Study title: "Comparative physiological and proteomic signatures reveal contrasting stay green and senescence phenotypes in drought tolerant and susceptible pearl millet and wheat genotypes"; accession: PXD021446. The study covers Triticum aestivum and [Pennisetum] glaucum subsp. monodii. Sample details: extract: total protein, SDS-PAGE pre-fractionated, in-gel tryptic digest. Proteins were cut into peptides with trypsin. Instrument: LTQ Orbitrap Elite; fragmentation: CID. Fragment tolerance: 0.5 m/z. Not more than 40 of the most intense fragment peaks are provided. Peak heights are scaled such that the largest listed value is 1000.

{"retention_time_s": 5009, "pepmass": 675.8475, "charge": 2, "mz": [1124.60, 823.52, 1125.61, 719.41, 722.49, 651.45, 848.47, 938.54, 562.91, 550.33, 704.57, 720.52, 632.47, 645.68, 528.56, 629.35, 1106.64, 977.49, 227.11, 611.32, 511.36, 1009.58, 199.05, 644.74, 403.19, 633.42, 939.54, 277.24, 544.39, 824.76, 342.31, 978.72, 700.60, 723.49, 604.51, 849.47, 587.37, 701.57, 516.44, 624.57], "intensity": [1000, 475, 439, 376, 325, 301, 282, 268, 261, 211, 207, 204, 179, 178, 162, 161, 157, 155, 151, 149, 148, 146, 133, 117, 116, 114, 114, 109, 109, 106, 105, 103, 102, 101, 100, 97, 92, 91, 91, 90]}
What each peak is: y(3) +LDR (403.19), y(4) +F (550.33), y(5) +T (651.45), y(6) +A (722.49), y(7) +T (823.52), y(8) +D (938.54), y(9) +A (1009.58), y(10) +D (1124.60), y(10)++ (562.91), b(2) +LI (227.11), b(3) +D (342.31), b(6) +ADT (629.35), b(5)-NH3 (511.36), b(6)-H2O (611.32), y(6) M+1 (723.49), y(8) M+1 (939.54), y(10) M+1 (1125.61)
Putative IDs: {"LIDADTATFLDR": 0.99}
Modified residues: none
Mass error: -1.7 ppm
Bond coverage: 8 of 11
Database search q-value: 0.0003
Measured neutral mass: 1349.680 Da
Residues the ladder does not order: L10-R12